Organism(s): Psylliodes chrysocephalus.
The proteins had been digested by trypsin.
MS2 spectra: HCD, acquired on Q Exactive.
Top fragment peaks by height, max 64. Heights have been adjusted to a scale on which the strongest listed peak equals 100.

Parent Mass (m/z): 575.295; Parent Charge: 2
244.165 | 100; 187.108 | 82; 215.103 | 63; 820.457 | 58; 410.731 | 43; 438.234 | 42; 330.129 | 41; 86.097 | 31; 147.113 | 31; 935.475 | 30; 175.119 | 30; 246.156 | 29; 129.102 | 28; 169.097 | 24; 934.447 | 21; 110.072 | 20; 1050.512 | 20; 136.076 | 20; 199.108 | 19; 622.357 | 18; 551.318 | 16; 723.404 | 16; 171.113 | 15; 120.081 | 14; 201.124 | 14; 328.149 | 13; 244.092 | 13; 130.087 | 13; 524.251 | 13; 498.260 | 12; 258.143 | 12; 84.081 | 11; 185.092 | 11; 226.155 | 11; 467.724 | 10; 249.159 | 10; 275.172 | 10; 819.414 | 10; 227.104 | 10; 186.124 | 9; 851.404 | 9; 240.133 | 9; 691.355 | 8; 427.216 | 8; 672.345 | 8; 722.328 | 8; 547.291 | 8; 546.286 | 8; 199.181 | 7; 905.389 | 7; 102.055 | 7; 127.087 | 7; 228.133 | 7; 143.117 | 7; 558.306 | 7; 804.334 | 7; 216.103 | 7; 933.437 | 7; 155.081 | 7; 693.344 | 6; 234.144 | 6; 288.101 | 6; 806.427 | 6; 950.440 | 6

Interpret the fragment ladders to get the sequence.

At charge 2+, a precursor m/z of 575.295 gives a neutral mass of 1148.575 Da.

For the y series, read from the C-terminus and start from water plus a proton (19.018):
y1 147.113: +128.095 = K
y2 275.172: +128.059 = Q
y3 438.234: +163.062 = Y
y4 551.318: +113.084 = L/I
y5 622.357: +71.039 = A
y6 723.404: +101.047 = T
y7 820.457: +97.053 = P
y8 935.475: +115.018 = D
y9 1050.512: +115.037 = D
How far from the last y ion to MH+? 99.07 = V

The b ladder begins at 1.007 (a proton) and is read from the N-terminus:
b2 215.103: +214.096 = a gap, perhaps D + V
b3 330.129: +115.026 = D

Peptide match VDDPTALYQK; calc. mass 1148.571 Da. The mass differences alone cannot distinguish L from I.

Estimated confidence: very high
What each peak is:
m/z 187.11: a2
m/z 215.10: b2
m/z 820.46: y7
m/z 410.73: y7++
m/z 438.23: y3
m/z 330.13: b3
m/z 86.10: immonium L/I
m/z 147.11: y1
m/z 935.48: y8
m/z 129.10: y1-H2O
m/z 1050.51: y9
m/z 136.08: immonium Y
m/z 199.11: PT internal
m/z 622.36: y5
m/z 551.32: y4
m/z 723.40: y6
m/z 171.11: PT-CO internal
m/z 130.09: y1-NH3
m/z 258.14: y2-NH3
m/z 84.08: immonium K-NH3
m/z 275.17: y2